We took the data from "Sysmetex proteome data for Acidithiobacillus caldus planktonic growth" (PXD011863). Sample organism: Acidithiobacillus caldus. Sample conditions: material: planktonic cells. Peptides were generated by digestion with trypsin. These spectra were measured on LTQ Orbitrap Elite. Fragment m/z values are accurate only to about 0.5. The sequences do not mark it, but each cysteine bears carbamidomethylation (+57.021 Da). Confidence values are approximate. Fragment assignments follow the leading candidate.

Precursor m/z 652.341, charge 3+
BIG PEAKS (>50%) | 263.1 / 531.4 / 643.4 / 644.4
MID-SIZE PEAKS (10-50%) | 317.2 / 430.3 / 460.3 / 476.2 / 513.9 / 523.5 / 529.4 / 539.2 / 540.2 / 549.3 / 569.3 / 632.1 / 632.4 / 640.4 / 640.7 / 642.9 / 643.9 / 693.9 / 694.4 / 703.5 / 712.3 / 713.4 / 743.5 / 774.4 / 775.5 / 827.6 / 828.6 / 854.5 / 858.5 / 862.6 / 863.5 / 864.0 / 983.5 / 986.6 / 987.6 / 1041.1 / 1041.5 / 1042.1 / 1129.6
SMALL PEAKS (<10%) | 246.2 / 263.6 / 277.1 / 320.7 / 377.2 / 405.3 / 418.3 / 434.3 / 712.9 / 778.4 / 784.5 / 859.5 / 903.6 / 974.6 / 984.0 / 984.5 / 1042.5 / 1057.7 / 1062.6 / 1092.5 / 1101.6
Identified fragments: 460.3: y4 | 531.4: y5 | 644.4: y6 | 743.5: y7 | 858.5: y8 | 987.6: y9 | 1101.6: y10 | 693.9: y13++ | 863.5: y17++ | 569.3: b6 | 377.2: b8++ | 854.5: b9 | 549.3: b11++ | 712.9: b14++ | 859.5: y8 13C
Best hit: KTPGGQPSTNEDVLAELAK (confidence 0.99)
Chemical formula: C83H139N23O31 | Monoisotopic mass: 1954.0007 Da | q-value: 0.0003 | Protein: DNA polymerase I (polA, A0A1E7YJU1) | Residues: 565-583 | Measured neutral mass: 1954.001 Da | Residues the ladder does not order: K1-T2, P3-Q6, P7-S8, E16-K19